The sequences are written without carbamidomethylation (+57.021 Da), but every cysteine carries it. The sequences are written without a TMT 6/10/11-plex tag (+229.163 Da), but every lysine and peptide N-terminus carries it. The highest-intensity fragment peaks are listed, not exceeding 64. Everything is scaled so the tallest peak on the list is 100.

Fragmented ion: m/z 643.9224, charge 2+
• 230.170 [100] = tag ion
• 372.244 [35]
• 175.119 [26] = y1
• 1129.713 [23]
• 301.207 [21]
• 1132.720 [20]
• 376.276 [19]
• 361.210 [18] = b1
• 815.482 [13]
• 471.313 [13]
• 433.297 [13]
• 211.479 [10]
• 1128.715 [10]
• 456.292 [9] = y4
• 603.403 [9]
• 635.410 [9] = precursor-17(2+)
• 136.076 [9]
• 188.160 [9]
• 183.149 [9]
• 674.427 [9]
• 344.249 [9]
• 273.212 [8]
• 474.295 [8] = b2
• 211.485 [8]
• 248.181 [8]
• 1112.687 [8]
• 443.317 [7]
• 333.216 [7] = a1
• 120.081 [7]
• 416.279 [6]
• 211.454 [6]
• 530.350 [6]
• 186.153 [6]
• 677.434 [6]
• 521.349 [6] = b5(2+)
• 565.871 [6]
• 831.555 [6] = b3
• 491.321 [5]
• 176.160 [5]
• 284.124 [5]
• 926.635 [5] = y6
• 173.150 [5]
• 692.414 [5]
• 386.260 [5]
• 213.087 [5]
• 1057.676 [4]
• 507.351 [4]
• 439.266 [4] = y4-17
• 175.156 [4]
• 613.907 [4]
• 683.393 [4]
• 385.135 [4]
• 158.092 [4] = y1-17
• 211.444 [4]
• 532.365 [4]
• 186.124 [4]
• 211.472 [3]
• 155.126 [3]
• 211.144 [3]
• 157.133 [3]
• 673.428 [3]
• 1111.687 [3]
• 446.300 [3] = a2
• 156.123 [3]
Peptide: MLKPLAR
Confidence: very strong, 98%
Elemental formula: C53[13C]8H109N13[15N]2O12S
Calculated mass: 1285.8310 Da
Precursor error: -0.6 ppm
Intensity explained: 34%
Backbone bonds with an ion: 5 of 6
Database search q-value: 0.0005
Stretches of unproven order: P4-L5
Looks chimeric with: AAVPDAVGK, charge 2, m/z 643.40; its peaks: b2 372.244, y1 376.276, y2 433.297, b3 471.313, y3 532.365, y4 603.403, b5 683.393, y6 815.482

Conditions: Source species: Mus musculus. Sample conditions: material: liver. The digest was prepared with trypsin. Instrument for these spectra: Q Exactive HF.